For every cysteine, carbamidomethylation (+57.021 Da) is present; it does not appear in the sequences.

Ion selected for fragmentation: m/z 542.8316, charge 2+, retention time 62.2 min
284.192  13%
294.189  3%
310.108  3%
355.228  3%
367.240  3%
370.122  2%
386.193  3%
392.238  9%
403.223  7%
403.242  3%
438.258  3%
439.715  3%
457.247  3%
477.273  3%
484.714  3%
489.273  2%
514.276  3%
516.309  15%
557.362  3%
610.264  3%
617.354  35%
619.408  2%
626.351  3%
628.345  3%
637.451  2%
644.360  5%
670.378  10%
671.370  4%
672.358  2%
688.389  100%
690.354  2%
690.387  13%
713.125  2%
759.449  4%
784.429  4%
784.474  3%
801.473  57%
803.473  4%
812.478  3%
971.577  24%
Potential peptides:
1. LGLIATILDR, 99%
Elemental formula: C49H89N13O14 | Order taken from the database: G2-L3, L8-R10
Assigned peaks:
284.192  13% [b3+]
294.189  3% [n/a]
310.108  3% [n/a]
355.228  3% [int(GLIA)]
367.240  3% [n/a]
370.122  2% [n/a]
386.193  3% [n/a]
392.238  9% [y7-H2O++]
403.223  7% [y3+]
403.242  3% [n/a]
438.258  3% [n/a]
439.715  3% [n/a]
457.247  3% [n/a]
477.273  3% [n/a]
484.714  3% [n/a]
489.273  2% [n/a]
514.276  3% [n/a]
516.309  15% [y4+]
557.362  3% [n/a]
610.264  3% [n/a]
617.354  35% [y5+]
619.408  2% [n/a]
626.351  3% [n/a]
628.345  3% [n/a]
637.451  2% [n/a]
644.360  5% [n/a]
670.378  10% [y6-H2O+]
671.370  4% [y6-NH3+]
672.358  2% [n/a]
688.389  100% [y6+]
690.354  2% [n/a]
690.387  13% [n/a]
713.125  2% [n/a]
759.449  4% [n/a]
784.429  4% [n/a]
784.474  3% [n/a]
801.473  57% [y7+]
803.473  4% [n/a]
812.478  3% [n/a]
971.577  24% [y9+]

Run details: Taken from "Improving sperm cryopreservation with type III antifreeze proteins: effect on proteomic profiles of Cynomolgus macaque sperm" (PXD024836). Experimental condition: organism: Macaca fascicularis; material: sperm. The peptides result from digestion with trypsin. Acquired on timsTOF Pro.